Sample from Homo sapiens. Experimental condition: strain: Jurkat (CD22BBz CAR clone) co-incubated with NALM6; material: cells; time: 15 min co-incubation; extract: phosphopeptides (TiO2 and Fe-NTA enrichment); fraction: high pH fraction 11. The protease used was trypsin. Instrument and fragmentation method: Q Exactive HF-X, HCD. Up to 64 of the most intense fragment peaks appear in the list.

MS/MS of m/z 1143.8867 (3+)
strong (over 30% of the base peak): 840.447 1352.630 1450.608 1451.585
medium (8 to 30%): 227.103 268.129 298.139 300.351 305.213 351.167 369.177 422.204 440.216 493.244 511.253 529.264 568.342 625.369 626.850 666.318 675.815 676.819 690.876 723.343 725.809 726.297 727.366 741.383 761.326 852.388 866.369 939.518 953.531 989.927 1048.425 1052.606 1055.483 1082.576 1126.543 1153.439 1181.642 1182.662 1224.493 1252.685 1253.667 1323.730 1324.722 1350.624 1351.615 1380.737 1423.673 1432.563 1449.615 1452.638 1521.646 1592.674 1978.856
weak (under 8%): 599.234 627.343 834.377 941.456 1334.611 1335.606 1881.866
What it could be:
1. VAGEGALELVLEAAGAPTSTAAPEAGEDEGPPS[Phospho]PGK[Label:2H(4)] (almost certain, 99%)
Mods: phosphorylation on S33 and a SILAC label on K36; Chemical formula: C143H226[2H]4N37O58P; Theoretical neutral mass: 3428.6174 Da; Precursor mass error: +6.1 ppm; Intensity explained: 65%; Protein's organism: Homo sapiens; Observed mass: 3428.638 Da; Order taken from the database: V1-E8, P17-T20, P23-E24, A25-D28, P31-S33, P34-K36
Peak annotations: int. PE 227.103, int. APE 298.139, y(3)+ 305.213, int. AAPE 369.177, int. PTSTAA 529.264, y(6)-H3PO4+ 568.342, int. PEAGED 599.234, y(7)-H3PO4+ 625.369, y(6)+ 666.318, y(14)-H3PO4++ 676.819, y(7)+ 723.343, y(14)++ 725.809, b(8)+ 727.366, y(15)++ 761.326, y(8)-H2O+ 834.377, b(9)+ 840.447, y(8)+ 852.388, b(10)+ 939.518, y(20)++ 989.927, b(11)+ 1052.606, y(11)-H3PO4+ 1055.483, y(12)-H3PO4+ 1126.543, b(12)+ 1181.642, y(12)+ 1224.493, b(13)+ 1252.685, b(14)+ 1323.730, b(14)+ 13C 1324.722, y(14)-H3PO4+ 1352.630, b(15)+ 1380.737, y(15)-H3PO4+ 1423.673, y(14)+ 1450.608, y(15)+ 1521.646, y(16)+ 1592.674, y(20)+ 1978.856